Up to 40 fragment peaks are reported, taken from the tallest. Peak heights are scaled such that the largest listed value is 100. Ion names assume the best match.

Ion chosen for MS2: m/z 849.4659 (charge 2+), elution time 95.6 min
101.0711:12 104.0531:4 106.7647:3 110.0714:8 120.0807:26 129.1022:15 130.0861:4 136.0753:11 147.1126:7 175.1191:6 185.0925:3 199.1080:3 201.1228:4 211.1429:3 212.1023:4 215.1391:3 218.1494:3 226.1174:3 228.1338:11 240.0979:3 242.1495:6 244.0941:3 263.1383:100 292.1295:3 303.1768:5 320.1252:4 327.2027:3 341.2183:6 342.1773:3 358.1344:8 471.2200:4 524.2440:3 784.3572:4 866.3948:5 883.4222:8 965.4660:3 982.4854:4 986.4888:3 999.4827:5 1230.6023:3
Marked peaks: 263.14 is y2; 120.08 is imm F; 101.07 is imm Q; 228.13 is int(QV); 358.13 is b3; 883.42 is b8; 242.15 is int(QL); 341.22 is int(VQL); 866.39 is b8-NH3; 471.22 is b4; 982.49 is b9; 784.36 is b7; 524.24 is b5-H2O; 327.20 is int(QVV); 244.09 is int(DQ); 342.18 is int(NQV); 965.47 is b9-NH3; 211.14 is int(LP)
Peptide call: NDQLANQVVVQLLPF
Estimated confidence: 0.90
Modified residues: none
Formula: C77H124N20O23
Calculated monoisotopic mass: 1696.9148 Da
Mass error: +1.4 ppm
Cleavages seen: 6 of 14
Observed mass: 1696.917 Da
Peptide ends: one end was not made by the enzyme

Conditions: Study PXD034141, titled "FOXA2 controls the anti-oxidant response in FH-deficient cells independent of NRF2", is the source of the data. Material from Mus musculus was analysed. The study examines how loss of fumarate hydratase (Fh1) and fumarate accumulation remodel chromatin and identifies FOXA2 as a regulator of anti-oxidant genes independent of NRF2. FOXA2 interactors were identified by RIME (rapid immunoprecipitation mass spectrometry of endogenous proteins) in Fh1 floxed control and Fh1-deficient mouse cells, with normal IgG pull-downs as controls, in triplicate. Conditions of this sample: strain: Fh1-/- clone 1 cell line; material: cells; genotype: Fh1 knockout; time: 48 hours culture; extract: RIME immunoprecipitation, on-bead tryptic digest. Digested with trypsin. Note that the data were acquired on Q Exactive HF with HCD fragmentation.